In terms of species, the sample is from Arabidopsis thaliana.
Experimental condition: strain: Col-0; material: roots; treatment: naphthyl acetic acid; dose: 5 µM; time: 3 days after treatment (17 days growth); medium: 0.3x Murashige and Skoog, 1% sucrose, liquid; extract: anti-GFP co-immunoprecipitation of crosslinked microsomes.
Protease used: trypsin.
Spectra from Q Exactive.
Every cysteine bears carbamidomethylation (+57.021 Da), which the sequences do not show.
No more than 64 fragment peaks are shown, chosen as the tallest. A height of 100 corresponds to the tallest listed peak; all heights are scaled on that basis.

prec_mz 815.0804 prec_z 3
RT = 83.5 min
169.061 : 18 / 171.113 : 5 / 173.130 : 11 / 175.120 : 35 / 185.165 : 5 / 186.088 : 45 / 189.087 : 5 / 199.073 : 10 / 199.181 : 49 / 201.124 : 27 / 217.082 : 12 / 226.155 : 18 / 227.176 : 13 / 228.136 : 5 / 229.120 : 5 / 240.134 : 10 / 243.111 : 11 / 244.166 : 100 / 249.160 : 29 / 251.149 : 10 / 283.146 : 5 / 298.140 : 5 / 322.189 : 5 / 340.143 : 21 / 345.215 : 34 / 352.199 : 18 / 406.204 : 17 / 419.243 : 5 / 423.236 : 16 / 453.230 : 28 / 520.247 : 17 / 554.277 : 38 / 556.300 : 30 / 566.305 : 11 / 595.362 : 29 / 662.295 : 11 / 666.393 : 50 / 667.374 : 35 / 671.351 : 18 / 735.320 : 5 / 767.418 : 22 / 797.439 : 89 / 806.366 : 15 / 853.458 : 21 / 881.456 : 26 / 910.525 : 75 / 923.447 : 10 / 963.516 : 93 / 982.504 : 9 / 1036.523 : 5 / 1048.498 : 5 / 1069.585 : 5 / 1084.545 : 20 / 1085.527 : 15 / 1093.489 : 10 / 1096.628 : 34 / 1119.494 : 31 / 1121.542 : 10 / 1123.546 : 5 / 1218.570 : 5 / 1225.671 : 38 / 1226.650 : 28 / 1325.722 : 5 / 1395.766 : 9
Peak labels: y(2) = 244.166, y(3) = 345.215, y(5) = 595.362, y(6) = 666.393, y(7) = 797.439, y(8) = 910.525, y(10) = 1096.628, y(11) = 1225.671, y(13) = 1395.766, b(2) = 186.088, b(11) = 1119.494, b(12) = 1218.570, y(2)-18 = 226.155, y(16)-18(2+) = 853.458, b(2)-17 = 169.061, int AV = 171.113, int ES-28 = 189.087, int ES-18 = 199.073, int VE-28 = 201.124, int ES = 217.082, int VE = 229.120, int NQ = 243.111, int HL = 251.149, int AHL = 322.189, int MAH = 340.143, int HLT = 352.199, int AHLT = 423.236, int IMAH = 453.230
ID: ANQGSFDAKEAVESVIMAHLTPK
Estimated probability: 99%
Lower-ranked matches: n/a
Explained intensity: 55%
Neutral mass: 2442.219 Da
Order taken from the database: A1-N2, Q3-E10, S14-V15, H19-L20, P22-K23